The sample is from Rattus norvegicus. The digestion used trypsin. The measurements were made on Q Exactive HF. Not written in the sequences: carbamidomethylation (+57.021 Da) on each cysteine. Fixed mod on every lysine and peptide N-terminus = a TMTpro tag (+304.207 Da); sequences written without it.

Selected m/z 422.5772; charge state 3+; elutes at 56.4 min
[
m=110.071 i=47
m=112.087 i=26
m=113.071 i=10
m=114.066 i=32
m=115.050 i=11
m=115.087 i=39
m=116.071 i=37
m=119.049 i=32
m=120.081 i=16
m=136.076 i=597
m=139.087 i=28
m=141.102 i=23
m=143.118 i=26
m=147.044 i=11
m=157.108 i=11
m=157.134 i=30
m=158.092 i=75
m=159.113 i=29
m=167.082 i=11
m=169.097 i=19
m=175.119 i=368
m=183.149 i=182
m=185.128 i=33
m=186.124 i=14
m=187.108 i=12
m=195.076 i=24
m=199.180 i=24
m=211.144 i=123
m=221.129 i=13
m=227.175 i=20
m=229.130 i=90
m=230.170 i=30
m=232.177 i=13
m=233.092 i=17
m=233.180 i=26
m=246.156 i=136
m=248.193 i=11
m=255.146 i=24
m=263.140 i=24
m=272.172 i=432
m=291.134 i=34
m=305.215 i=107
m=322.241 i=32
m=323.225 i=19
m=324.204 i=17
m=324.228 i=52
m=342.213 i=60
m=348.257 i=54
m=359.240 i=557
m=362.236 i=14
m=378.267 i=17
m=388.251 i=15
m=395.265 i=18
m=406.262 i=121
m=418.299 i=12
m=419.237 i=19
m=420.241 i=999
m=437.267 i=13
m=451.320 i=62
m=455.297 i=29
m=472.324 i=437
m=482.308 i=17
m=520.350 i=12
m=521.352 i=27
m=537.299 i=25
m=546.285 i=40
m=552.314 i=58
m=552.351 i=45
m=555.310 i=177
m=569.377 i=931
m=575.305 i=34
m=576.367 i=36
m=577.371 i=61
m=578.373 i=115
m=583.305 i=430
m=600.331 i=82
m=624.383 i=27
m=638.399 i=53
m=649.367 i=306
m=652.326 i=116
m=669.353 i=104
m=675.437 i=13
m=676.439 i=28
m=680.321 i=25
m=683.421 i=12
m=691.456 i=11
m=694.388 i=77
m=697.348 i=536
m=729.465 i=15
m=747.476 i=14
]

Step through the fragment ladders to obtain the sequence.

The precursor appears at m/z 422.5772 with charge 3+; its neutral mass is 1264.710 Da.

In the y series, reading runs from the C-terminus and begins at water plus a proton (19.018):
y1 175.119: +156.101 = R
y2 246.156: +71.037 = A
y3 359.240: +113.084 = L/I
y4 472.324: +113.084 = L/I
y5 569.377: +97.053 = P
y6 683.421: +114.044 = N
From the last y ion to the intact peptide (MH+): 582.30 = possibly D + Y, or F + M, or M + M(+15.99), after taking off the terminal +304.21 (order not shown)

b series, read from the N-terminus, starting from a proton (1.007):
b1 420.241: +419.234 = D with the terminal +304.21
b2 583.305: +163.064 = Y
b3 697.348: +114.043 = N

matched_peptide = DYNPLLAR; calculated_mass = 1264.710 Da. The steps do not tell L from I, so the letters chosen there are not shown by the ladders.

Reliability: 0.99
Labelled peaks:
mz,ion
112.09,immonium R-17
136.08,immonium Y
157.11,y1-18
157.13,internal LA-28
158.09,y1-17
175.12,y1
183.15,internal PL-28
185.13,internal LA
199.18,internal LL-28
211.14,internal PL
227.18,internal LL
229.13,y2-17
246.16,y2
305.22,tag ion
324.23,internal PLL
342.21,y6^2+
359.24,y3
395.27,internal PLLA
420.24,b1
455.30,y4-17
472.32,y4
552.35,y5-17
555.31,a2
569.38,y5
583.31,b2
669.35,a3
680.32,b3-17
683.42,y6
697.35,b3